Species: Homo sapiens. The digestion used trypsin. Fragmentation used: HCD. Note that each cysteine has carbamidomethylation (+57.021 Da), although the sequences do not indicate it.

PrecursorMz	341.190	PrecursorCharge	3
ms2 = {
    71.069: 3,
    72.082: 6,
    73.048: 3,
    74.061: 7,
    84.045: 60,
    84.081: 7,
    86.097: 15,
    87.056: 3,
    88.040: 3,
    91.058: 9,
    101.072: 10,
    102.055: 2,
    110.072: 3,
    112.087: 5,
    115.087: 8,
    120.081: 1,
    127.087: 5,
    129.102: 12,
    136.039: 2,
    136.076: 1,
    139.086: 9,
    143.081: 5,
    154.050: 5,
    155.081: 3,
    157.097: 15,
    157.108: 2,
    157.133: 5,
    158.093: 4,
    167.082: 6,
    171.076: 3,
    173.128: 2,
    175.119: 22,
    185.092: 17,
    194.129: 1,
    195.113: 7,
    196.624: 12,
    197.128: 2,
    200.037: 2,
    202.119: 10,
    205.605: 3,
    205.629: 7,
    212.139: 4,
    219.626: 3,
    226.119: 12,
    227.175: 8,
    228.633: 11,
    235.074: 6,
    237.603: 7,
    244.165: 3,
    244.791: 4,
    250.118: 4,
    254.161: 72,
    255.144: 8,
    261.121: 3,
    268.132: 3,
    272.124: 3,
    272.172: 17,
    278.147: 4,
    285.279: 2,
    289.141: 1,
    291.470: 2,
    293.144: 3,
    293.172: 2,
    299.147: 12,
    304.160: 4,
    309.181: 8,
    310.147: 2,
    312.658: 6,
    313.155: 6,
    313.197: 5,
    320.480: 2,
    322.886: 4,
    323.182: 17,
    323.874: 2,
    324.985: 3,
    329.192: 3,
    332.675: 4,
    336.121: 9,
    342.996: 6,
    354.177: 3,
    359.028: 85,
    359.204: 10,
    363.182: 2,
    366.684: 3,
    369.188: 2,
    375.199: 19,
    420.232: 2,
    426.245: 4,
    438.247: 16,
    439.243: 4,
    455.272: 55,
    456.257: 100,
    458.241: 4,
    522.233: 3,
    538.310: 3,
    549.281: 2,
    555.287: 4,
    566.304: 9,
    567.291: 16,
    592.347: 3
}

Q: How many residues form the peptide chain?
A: 9 residues.

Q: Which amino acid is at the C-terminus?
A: The residue is arginine (R).

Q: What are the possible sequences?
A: RPSPQPSPR
Conf.: very high, 98%
Not ruled out: n/a

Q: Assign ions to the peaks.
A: 175.12 y1, 272.17 y2, 359.20 y3, 456.26 y4, 228.63 y4²⁺, 254.16 b2, 438.25 b4, 219.63 b4²⁺, 566.30 b5, 157.11 y1-H2O, 158.09 y1-NH3, 255.14 y2-NH3, 567.29 y5-NH3, 332.68 y6-NH3²⁺, 323.18 b3-H2O, 420.23 b4-H2O, 549.28 b5-NH3, 313.20 a3, 538.31 a5, 84.05 immonium Q-NH3, 101.07 immonium Q, 112.09 immonium R-NH3